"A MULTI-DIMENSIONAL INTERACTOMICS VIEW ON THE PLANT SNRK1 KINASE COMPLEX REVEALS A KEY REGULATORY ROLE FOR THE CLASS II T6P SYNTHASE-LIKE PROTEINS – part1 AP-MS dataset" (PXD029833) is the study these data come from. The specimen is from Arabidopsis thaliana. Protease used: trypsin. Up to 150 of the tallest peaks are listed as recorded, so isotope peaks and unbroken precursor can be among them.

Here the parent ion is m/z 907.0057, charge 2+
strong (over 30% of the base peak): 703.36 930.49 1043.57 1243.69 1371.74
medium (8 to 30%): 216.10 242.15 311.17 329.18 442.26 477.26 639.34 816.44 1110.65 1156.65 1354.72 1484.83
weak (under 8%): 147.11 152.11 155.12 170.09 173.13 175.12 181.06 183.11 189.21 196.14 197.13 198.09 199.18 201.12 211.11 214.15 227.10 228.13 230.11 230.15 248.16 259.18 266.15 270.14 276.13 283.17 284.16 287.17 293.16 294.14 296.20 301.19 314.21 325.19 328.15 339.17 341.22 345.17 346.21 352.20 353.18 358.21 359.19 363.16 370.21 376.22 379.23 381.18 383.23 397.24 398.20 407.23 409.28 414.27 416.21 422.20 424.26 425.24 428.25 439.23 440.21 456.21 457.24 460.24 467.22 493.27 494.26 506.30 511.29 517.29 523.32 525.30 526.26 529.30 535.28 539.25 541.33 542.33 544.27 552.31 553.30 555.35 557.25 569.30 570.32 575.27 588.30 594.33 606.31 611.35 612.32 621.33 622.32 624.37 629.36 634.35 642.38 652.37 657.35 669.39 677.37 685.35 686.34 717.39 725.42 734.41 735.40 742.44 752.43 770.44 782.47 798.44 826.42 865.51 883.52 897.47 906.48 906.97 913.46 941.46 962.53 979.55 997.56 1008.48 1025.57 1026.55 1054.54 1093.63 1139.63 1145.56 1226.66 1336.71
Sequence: ISQLQSILNLPETQTK
Match probability: 0.99
Alternatives: none found
Molecular formula: C79H137N21O27; Error: -1.3 ppm; Bonds covered: 14 of 15; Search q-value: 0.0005; Species: Arabidopsis thaliana; Precursor neutral mass: 1811.997 Da; Termini: one end was not made by the enzyme
Explained peaks: 147.11 = y1 | 248.16 = y2 | 376.22 = y3 | 477.26 = y4 | 606.31 = y5 | 703.36 = y6 | 816.44 = y7 | 930.49 = y8 | 1043.57 = y9 | 1156.65 = y10 | 1243.69 = y11 | 1371.74 = y12 | 1484.83 = y13 | 201.12 = b2 | 329.18 = b3 | 442.26 = b4 | 570.32 = b5 | 657.35 = b6 | 770.44 = b7 | 883.52 = b8 | 997.56 = b9 | 1110.65 = b10 | 230.15 = y2-H2O | 358.21 = y3-H2O | 359.19 = y3-NH3 | 460.24 = y4-NH3 | 588.30 = y5-H2O | 685.35 = y6-H2O | 686.34 = y6-NH3 | 798.44 = y7-H2O | 913.46 = y8-NH3 | 1026.55 = y9-NH3 | 1139.63 = y10-NH3 | 1226.66 = y11-NH3 | 1354.72 = y12-NH3 | 677.37 = y12-H2O^2 | 734.41 = y13-NH3^2 | 183.11 = b2-H2O | 311.17 = b3-H2O | 424.26 = b4-H2O | 425.24 = b4-NH3 | 552.31 = b5-H2O | 553.30 = b5-NH3 | 639.34 = b6-H2O | 752.43 = b7-H2O | 865.51 = b8-H2O | 979.55 = b9-H2O | 1093.63 = b10-NH3 | 173.13 = a2 | 301.19 = a3 | 414.27 = a4 | 542.33 = a5 | 629.36 = a6 | 198.09 = int. SQ-H2O | 214.15 = int. QL-CO | 216.10 = int. SQ | 227.10 = int. PE | 228.13 = int. LN | 230.11 = int. TQ | 242.15 = int. QL | 296.20 = int. SIL-H2O | 314.21 = int. SIL | 325.19 = int. NLP | 328.15 = int. PET | 341.22 = int. ILN | 370.21 = int. QLQ | 428.25 = int. SILN | 456.21 = int. PETQ | 457.24 = int. SQLQ